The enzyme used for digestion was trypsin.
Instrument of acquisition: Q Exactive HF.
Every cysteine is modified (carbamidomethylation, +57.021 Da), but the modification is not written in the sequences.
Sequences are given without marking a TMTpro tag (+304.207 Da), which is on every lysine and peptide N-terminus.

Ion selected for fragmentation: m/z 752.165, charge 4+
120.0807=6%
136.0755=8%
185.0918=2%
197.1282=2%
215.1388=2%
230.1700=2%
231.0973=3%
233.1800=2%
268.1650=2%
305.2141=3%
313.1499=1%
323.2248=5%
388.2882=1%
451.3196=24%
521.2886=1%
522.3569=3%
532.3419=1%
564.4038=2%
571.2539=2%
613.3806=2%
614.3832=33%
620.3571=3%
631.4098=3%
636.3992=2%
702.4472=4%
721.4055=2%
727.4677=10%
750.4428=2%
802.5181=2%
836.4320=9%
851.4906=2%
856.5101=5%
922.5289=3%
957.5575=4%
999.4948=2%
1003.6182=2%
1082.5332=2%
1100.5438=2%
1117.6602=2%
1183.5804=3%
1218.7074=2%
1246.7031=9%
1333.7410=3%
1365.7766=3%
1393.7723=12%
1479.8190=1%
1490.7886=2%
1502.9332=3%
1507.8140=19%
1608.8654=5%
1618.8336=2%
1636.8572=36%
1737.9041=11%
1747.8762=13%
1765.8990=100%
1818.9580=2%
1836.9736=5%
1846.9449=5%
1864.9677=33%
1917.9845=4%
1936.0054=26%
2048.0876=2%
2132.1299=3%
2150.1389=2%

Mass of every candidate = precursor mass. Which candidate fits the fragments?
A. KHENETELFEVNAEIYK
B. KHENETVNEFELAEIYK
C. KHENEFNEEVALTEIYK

Option C: KHENEFNEEVALTEIYK. Totals of matched b and y ions: 9 for A, 9 for B and 15 for C.

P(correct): 0.99
Labelled peaks:
b9	1765.8990
b8	1636.8572
b10	1864.9677
y2	614.3832
b11	1936.0054
y1	451.3196
b7	1507.8140
b9-H2O	1747.8762
b6	1393.7723
a9	1737.9041
y3	727.4677
b5	1246.7031
imm Y	136.0755
imm F	120.0807
b10-H2O	1846.9449
a8	1608.8654
a10	1836.9736
y4	856.5101
y5	957.5575
b11-H2O	1917.9845
b13-H2O	2132.1299
a6	1365.7766
int TE	231.0973
tag ion	305.2141
b4	1117.6602
int LT-H2O	197.1282
b3	1003.6182
b7-NH3	1490.7886
b13	2150.1389
b8-H2O	1618.8336
int LT	215.1388
a5	1218.7074
a7	1479.8190